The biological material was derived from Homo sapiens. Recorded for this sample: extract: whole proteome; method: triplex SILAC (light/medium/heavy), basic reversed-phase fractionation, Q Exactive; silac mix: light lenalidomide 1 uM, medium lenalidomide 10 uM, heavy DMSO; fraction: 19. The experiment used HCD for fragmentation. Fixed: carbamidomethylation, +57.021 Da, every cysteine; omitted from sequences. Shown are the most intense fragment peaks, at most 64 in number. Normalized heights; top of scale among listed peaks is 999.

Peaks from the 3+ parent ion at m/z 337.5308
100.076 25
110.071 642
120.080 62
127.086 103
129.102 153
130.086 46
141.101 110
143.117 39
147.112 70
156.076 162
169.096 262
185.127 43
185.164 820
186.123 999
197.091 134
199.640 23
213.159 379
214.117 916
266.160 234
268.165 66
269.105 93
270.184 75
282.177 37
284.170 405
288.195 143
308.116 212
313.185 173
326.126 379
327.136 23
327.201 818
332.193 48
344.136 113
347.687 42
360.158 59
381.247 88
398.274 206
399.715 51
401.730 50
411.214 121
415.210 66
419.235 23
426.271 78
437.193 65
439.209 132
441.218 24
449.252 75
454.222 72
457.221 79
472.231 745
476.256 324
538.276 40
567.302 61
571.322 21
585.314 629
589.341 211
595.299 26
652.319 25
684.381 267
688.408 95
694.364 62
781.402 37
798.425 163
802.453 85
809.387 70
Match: IVNVIGMHK
Match confidence: 0.99
Modified residues: none
Chemical formula: C45H79N13O11S
Calculated mass: 1009.5743 Da
Matched intensity: 73%
From protein: Splicing factor 3B subunit 1 (SF3B1, O75533)
Taxon: Homo sapiens
Observed mass: 1009.571 Da
Order taken from the database: none
Interpreted peaks: 110.071 H immonium; 129.102 y1-H2O; 130.086 y1-NH3; 147.112 y1; 185.164 a2; 186.123 internal-VN-CO; 213.159 b2; 214.117 internal-VN; 266.160 y2-H2O; 269.105 internal-MH; 284.170 y2; 313.185 internal-VNV; 326.126 internal-GMH; 327.201 b3; 398.274 a4; 399.715 y7++; 415.210 y3; 426.271 b4; 439.209 internal-IGMH; 449.252 y8++; 454.222 y4-H2O; 472.231 y4; 585.314 y5; 684.381 y6; 781.402 y7-NH3; 798.425 y7